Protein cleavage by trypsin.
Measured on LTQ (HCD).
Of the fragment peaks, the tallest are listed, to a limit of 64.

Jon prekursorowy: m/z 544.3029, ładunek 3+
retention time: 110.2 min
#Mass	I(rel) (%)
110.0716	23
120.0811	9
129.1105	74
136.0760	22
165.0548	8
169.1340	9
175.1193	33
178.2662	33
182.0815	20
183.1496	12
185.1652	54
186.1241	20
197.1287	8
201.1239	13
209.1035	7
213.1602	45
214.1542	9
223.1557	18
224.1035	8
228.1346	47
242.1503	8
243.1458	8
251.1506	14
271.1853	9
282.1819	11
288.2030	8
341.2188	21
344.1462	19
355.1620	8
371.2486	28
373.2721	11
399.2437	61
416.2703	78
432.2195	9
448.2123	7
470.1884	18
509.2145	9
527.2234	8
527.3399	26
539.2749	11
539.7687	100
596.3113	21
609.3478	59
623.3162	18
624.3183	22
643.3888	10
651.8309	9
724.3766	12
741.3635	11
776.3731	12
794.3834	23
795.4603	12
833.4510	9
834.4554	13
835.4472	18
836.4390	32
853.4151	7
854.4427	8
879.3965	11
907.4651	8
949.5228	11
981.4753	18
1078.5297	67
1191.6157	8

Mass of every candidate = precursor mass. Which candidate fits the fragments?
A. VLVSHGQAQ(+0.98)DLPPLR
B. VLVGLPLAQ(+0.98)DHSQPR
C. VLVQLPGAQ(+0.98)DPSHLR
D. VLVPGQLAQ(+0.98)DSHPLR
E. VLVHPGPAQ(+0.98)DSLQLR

C, i.e. VLVQLPGAQ(+0.98)DPSHLR. Ion matches (b and y): 3 for A, 3 for B, 11 for C, 6 for D and 3 for E.

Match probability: 98%
Fragment matches: 110.0716 [immonium H] | 175.1193 [y1] | 185.1652 [a2] | 213.1602 [b2] | 288.2030 [y2] | 341.2188 [internal-LVQ] | 355.1620 [internal-PGAQ(+0.98)] | 470.1884 [internal-PGAQ(+0.98)D] | 539.7687 [y10 2+] | 596.3113 [y11 2+] | 609.3478 [y5] | 651.8309 [y12-NH3 2+] | 724.3766 [y6] | 853.4151 [y7] | 981.4753 [y9] | 1078.5297 [y10] | 1191.6157 [y11]